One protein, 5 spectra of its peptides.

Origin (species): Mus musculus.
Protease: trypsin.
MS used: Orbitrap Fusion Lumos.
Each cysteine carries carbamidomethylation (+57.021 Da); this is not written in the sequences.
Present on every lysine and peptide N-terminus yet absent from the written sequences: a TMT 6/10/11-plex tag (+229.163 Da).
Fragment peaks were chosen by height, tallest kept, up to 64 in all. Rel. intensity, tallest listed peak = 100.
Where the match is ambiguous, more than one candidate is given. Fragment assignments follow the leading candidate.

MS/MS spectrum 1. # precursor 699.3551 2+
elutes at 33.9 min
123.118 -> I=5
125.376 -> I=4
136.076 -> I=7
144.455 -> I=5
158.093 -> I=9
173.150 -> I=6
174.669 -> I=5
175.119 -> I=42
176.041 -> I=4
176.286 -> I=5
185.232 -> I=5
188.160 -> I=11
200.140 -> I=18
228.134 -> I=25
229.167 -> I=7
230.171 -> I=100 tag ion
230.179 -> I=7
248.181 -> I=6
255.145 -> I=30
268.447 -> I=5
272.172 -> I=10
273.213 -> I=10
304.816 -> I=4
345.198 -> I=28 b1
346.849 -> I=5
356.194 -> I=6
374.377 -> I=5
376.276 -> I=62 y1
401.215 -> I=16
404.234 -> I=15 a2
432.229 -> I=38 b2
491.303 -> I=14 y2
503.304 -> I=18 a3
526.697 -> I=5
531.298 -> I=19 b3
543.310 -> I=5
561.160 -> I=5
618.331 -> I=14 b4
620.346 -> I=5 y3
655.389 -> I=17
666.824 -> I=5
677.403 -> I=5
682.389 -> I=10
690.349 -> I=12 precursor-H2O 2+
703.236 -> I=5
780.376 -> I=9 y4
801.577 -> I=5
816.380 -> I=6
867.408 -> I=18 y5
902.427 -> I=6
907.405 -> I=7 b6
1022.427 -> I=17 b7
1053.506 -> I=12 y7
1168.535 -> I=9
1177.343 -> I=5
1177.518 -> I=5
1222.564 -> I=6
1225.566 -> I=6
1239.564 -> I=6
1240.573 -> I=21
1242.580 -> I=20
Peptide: DSVSCEDK [very high]

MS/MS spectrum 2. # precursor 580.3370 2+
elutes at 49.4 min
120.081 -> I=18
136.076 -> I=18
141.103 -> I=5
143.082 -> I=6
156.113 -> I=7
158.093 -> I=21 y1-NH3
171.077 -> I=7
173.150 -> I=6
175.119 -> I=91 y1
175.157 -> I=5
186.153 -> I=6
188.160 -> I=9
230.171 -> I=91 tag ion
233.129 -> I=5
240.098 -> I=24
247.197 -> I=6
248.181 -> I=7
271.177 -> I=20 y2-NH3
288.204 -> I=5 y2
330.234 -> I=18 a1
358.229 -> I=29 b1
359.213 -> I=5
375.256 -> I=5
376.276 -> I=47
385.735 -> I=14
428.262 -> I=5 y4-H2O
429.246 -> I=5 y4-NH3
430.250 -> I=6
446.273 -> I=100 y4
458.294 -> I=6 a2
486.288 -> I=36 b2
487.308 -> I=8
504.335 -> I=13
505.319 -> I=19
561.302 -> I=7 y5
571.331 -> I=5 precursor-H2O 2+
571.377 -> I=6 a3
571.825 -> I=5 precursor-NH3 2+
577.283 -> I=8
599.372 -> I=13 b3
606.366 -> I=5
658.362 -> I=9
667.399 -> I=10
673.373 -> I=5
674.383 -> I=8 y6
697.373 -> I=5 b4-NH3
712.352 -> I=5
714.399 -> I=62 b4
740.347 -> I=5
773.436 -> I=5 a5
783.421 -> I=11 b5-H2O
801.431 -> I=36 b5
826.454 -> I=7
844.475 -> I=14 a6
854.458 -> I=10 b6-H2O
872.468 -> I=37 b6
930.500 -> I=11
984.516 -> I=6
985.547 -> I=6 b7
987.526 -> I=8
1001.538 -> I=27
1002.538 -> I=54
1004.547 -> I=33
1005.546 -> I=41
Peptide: QQLDSALR [very high]

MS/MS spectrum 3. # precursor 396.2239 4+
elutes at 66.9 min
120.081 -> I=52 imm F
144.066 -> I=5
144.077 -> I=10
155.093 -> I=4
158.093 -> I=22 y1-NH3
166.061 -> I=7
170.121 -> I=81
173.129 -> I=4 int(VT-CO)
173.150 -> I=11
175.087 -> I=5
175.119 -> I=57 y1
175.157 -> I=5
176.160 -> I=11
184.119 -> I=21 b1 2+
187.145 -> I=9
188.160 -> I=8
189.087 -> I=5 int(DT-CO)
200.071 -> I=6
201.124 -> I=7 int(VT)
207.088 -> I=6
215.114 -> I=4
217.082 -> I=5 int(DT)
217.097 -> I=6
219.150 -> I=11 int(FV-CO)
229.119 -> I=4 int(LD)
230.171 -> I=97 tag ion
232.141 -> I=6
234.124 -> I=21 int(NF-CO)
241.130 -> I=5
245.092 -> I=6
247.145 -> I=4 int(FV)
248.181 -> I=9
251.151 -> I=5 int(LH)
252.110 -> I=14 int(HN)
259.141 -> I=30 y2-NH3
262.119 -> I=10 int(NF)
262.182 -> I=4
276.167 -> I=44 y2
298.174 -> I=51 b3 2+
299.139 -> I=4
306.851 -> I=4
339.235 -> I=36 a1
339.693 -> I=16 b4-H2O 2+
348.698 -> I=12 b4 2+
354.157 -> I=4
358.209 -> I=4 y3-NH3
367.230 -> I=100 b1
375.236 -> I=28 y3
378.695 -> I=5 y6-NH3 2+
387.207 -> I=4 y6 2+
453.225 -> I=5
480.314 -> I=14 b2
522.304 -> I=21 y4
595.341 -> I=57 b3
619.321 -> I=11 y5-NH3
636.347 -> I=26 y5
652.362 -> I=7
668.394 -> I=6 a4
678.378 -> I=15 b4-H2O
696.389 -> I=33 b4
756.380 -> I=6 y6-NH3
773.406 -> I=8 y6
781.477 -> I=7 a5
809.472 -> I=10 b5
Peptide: HLDTLHNFVTR [very high]

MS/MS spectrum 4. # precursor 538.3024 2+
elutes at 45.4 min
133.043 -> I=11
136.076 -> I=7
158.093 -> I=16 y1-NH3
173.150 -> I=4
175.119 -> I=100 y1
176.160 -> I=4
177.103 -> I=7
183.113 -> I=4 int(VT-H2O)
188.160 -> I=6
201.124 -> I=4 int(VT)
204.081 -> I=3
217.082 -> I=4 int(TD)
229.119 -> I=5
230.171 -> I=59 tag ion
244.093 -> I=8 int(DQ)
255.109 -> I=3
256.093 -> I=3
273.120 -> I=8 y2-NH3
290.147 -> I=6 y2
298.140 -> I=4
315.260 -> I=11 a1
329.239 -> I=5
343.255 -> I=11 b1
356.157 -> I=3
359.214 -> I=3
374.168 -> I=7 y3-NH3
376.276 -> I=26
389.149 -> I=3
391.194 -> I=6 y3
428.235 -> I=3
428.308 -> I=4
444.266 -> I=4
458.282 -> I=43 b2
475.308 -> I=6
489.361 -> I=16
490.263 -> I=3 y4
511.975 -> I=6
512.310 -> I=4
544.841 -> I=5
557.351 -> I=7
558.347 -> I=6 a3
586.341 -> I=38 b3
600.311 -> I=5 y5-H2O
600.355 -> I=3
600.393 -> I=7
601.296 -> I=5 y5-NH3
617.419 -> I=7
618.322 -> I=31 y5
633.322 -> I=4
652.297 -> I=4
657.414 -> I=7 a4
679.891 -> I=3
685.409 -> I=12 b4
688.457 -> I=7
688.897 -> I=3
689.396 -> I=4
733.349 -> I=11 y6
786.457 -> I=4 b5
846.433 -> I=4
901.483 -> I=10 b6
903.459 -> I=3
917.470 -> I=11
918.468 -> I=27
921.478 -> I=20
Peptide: LDQVTDR [very high]

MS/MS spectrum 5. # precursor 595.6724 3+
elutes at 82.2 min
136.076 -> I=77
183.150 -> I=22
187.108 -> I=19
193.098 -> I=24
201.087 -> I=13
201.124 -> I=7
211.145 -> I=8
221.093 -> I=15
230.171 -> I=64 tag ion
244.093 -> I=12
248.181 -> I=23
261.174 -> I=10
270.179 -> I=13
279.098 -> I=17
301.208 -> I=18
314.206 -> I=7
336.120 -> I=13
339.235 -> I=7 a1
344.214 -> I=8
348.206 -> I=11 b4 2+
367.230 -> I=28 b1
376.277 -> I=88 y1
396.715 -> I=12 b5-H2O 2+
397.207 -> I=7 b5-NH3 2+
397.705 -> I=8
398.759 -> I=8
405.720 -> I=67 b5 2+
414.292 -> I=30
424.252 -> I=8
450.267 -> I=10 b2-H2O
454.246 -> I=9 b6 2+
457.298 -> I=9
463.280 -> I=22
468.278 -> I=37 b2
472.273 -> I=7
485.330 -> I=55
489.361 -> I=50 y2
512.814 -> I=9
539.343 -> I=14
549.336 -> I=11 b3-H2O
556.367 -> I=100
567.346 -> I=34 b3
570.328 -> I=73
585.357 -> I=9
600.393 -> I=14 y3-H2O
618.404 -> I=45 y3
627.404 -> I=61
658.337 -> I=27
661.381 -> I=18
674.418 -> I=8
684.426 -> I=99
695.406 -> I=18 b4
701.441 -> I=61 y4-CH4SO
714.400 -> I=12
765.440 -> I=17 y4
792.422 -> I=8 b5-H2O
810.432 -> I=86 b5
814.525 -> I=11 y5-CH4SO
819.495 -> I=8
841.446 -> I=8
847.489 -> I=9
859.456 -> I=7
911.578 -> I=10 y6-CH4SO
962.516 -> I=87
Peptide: HTVQDPLM(ox)ELK [very high]

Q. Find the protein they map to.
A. Dystonin (Dst, Q91ZU6).